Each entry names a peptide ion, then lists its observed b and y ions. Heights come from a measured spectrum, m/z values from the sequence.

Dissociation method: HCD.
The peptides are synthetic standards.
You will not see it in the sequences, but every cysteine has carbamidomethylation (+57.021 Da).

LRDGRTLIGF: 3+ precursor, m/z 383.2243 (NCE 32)
  166.086 999 (y1)
  223.108 343 (y2)
  270.192 38 (b2)
  299.675 197 (b5(2+))
  350.198 499 (b6(2+))
  385.219 119 (b3)
  406.741 688 (b7(2+))
  463.283 224 (b8(2+))
  491.793 459 (b9(2+))
  598.342 16 (b5)
  699.390 32 (b6)
  812.474 94 (b7)

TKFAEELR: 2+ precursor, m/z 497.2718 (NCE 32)
  175.119 46 (y1)
  230.150 195 (b2)
  288.203 107 (y2)
  377.218 76 (b3)
  382.701 3 (y6(2+))
  417.246 46 (y3)
  446.748 92 (y7(2+))
  448.255 10 (b4)
  546.288 71 (y4)
  577.298 3 (b5)
  617.325 305 (y5)
  706.341 4 (b6)
  764.394 999 (y6)
  819.425 1 (b7)
  892.489 8 (y7)

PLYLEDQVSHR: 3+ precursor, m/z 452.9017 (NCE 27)
  175.119 154 (y1)
  200.109 152 (y3(2+))
  211.144 500 (b2)
  312.178 133 (y2)
  371.186 103 (y6(2+))
  374.207 169 (b3)
  399.210 999 (y3)
  435.707 119 (y7(2+))
  487.292 257 (b4)
  492.249 278 (y8(2+))
  498.278 465 (y4)
  573.781 706 (y9(2+))
  616.334 189 (b5)
  630.323 553 (y10(2+))
  731.361 259 (b6)
  741.364 158 (y6)
  859.420 198 (b7)
  870.406 251 (y7)

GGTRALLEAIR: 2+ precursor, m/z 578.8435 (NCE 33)
  115.050 14 (b2)
  175.119 999 (y1)
  216.098 47 (b3)
  288.203 64 (y2)
  335.206 26 (b7(2+))
  359.240 524 (y3)
  372.199 146 (b4)
  399.727 74 (b8(2+))
  435.246 64 (b9(2+))
  443.236 35 (b5)
  488.283 170 (y4)
  491.788 19 (b10(2+))
  521.822 50 (y9(2+))
  550.333 36 (y10(2+))
  556.320 88 (b6)
  601.367 307 (y5)
  669.404 122 (b7)
  714.451 262 (y6)
  785.488 479 (y7)
  798.447 527 (b8)
  869.484 507 (b9)
  982.568 298 (b10)

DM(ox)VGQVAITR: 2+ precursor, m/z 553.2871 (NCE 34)
  175.119 105 (y1)
  263.070 702 (b2)
  276.167 100 (y2)
  362.138 76 (b3)
  389.251 78 (y3)
  419.159 25 (b4)
  460.288 260 (y4)
  547.218 18 (b5)
  559.356 229 (y5)
  646.286 9 (b6)
  687.415 182 (y6)
  744.436 999 (y7)
  843.505 628 (y8)

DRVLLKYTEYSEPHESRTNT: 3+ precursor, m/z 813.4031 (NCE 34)
  120.066 34 (y1)
  234.108 18 (y2)
  272.135 115 (b2)
  371.204 57 (b3)
  422.699 616 (y7(2+))
  444.769 94 (b7(2+))
  471.225 814 (y8(2+))
  484.288 225 (b4)
  491.257 58 (y4)
  495.293 65 (b8(2+))
  559.814 77 (b9(2+))
  578.289 402 (y5)
  597.372 570 (b5)
  641.346 43 (b10(2+))
  660.794 51 (y11(2+))
  684.862 41 (b11(2+))
  707.332 531 (y6)
  725.467 275 (b6)
  749.383 83 (b12(2+))
  797.909 32 (b13(2+))
  844.391 279 (y7)
  857.371 32 (y14(2+))
  866.439 39 (b14(2+))
  888.530 80 (b7)
  941.444 999 (y8)
  989.578 33 (b8)
  1070.486 93 (y9)
  1118.620 112 (b9)
  1157.518 178 (y10)
  1281.684 21 (b10)
  1320.582 70 (y11)
  1368.716 19 (b11)
  1449.624 19 (y12)
  1497.758 52 (b12)

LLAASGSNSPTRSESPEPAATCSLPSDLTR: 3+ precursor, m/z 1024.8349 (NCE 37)
  175.119 233 (y1)
  227.175 779 (b2)
  276.167 66 (y2)
  296.158 14 (y5(2+))
  298.213 412 (b3)
  344.685 36 (y6(2+))
  369.250 44 (b4)
  389.251 670 (y3)
  504.278 47 (y4)
  591.310 66 (y5)
  688.362 999 (y6)
  694.846 117 (y13(2+))
  729.863 13 (b15(2+))
  801.446 190 (y7)
  888.479 324 (y8)
  1037.497 17 (y19(2+))
  1048.509 310 (y9)
  1136.547 81 (y21(2+))
  1149.557 356 (y10)
  1155.612 30 (b12)
  1180.063 64 (y22(2+))
  1220.594 256 (y11)
  1237.085 47 (y23(2+))
  1280.601 64 (y24(2+))
  1291.631 123 (y12)
  1309.112 118 (y25(2+))
  1342.627 15 (b27(2+))
  1352.628 188 (y26(2+))
  1371.686 123 (b14)
  1388.146 93 (y27(2+))
  1388.684 603 (y13)
  1423.665 154 (y28(2+))
  1480.207 15 (y29(2+))
  1517.726 23 (y14)
  1614.779 63 (y15)
  1684.814 137 (b17)
  1852.904 10 (b19)
  1917.886 15 (y18)

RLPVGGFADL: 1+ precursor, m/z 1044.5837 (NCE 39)
  132.102 33 (y1)
  247.129 65 (y2)
  270.192 323 (b2)
  367.245 25 (b3)
  465.234 26 (y4)
  466.314 48 (b4)
  523.335 80 (b5)
  579.277 27 (y6)
  580.357 54 (b6)
  727.425 46 (b7)
  775.398 205 (y8)
  798.462 214 (b8)
  913.489 999 (b9)

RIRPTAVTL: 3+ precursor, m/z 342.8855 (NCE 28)
  132.102 632 (y1)
  213.650 11 (b3(2+))
  233.150 158 (y2)
  312.701 102 (b5(2+))
  348.219 849 (b6(2+))
  397.753 999 (b7(2+))
  448.277 670 (b8(2+))
  624.394 10 (b5)
  695.431 103 (b6)
  794.500 46 (b7)